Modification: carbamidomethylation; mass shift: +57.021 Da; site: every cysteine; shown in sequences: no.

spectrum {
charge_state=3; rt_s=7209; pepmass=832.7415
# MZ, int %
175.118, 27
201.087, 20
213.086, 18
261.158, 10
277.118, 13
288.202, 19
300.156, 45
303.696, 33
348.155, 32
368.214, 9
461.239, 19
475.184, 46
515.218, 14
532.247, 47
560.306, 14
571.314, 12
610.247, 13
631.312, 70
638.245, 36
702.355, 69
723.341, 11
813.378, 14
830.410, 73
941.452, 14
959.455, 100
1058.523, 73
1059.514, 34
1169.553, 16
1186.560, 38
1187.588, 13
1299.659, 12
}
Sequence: VAEFLPDFDYLQVEQAVNNER
Match probability: 0.99
Also possible: none
Theoretical neutral mass: 2495.1969 Da | Precursor error: +2.3 ppm | Matched intensity: 86% | Backbone bonds with an ion: 11 of 20 | Protein's organism: Streptococcus mutans | Observed mass: 2495.203 Da | Order taken from the database: V1-E3, F4-L5, P6-Y10, N18-E20
Identified fragments:
y1+ 175.118
int(AE) 201.087
int(PD) 213.086
int(FL) 261.158
int(EF) 277.118
b3+ 300.156
int(AEF) 348.155
int(AEFL) 461.239
int(PDFD) 475.184
y4-NH3+ 515.218
y4+ 532.247
b5+ 560.306
y5+ 631.312
int(PDFDY) 638.245
y6+ 702.355
y12-NH3++ 723.341
y7-NH3+ 813.378
y7+ 830.410
y8-H2O+ 941.452
y8+ 959.455
y9+ 1058.523
y10-NH3+ 1169.553
y10+ 1186.560
y11+ 1299.659

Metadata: Taxon: Streptococcus mutans serotype C. The enzyme used for digestion was trypsin. Instrument for these spectra: Q Exactive HF.